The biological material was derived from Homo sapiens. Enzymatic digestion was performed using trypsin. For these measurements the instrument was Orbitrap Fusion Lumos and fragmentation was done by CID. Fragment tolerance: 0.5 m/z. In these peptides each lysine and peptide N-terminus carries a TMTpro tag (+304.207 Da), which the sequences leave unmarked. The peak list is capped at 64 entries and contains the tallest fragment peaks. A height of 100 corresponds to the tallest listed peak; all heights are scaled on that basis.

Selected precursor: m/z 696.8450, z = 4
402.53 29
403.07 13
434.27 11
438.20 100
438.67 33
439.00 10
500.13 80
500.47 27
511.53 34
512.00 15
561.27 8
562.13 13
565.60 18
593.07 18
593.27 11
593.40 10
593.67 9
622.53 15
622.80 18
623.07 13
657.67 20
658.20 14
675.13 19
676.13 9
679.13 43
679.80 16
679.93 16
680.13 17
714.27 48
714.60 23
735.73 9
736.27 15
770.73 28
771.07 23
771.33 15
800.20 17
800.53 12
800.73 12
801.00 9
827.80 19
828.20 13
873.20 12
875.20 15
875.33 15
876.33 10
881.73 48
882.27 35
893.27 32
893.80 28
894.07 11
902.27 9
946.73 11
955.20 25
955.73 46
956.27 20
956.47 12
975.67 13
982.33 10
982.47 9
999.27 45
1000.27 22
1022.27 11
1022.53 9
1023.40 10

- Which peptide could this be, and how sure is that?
  EQQNAFYEILNMPNLNEEQR
ID confidence: 99%

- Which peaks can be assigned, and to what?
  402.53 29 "n/a"
403.07 13 "n/a"
434.27 11 "b1"
438.20 100 "n/a"
438.67 33 "n/a"
439.00 10 "n/a"
500.13 80 "n/a"
500.47 27 "n/a"
511.53 34 "n/a"
512.00 15 "n/a"
561.27 8 "y4"
562.13 13 "n/a"
565.60 18 "n/a"
593.07 18 "n/a"
593.27 11 "n/a"
593.40 10 "n/a"
593.67 9 "n/a"
622.53 15 "n/a"
622.80 18 "y10++"
623.07 13 "n/a"
657.67 20 "n/a"
658.20 14 "n/a"
675.13 19 "y5"
676.13 9 "y5 isotope"
679.13 43 "y11++"
679.80 16 "n/a"
679.93 16 "n/a"
680.13 17 "n/a"
714.27 48 "n/a"
714.60 23 "n/a"
735.73 9 "n/a"
736.27 15 "n/a"
770.73 28 "n/a"
771.07 23 "b10++"
771.33 15 "n/a"
800.20 17 "n/a"
800.53 12 "y13++"
800.73 12 "n/a"
801.00 9 "n/a"
827.80 19 "n/a"
828.20 13 "b11++"
873.20 12 "n/a"
875.20 15 "n/a"
875.33 15 "b5"
876.33 10 "b5 isotope"
881.73 48 "y14++"
882.27 35 "n/a"
893.27 32 "b12++"
893.80 28 "n/a"
894.07 11 "n/a"
902.27 9 "y7"
946.73 11 "n/a"
955.20 25 "n/a"
955.73 46 "y15++"
956.27 20 "n/a"
956.47 12 "n/a"
975.67 13 "n/a"
982.33 10 "n/a"
982.47 9 "n/a"
999.27 45 "b14++ or y8"
1000.27 22 "n/a"
1022.27 11 "n/a"
1022.53 9 "b6"
1023.40 10 "n/a"

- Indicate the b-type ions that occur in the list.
  b1, b5, b6, b10, b11 and b12.

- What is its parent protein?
  Immunoglobulin G-binding protein A (spa, P38507, Staphylococcus aureus), residues 161 to 180.

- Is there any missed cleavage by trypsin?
  No missed sites.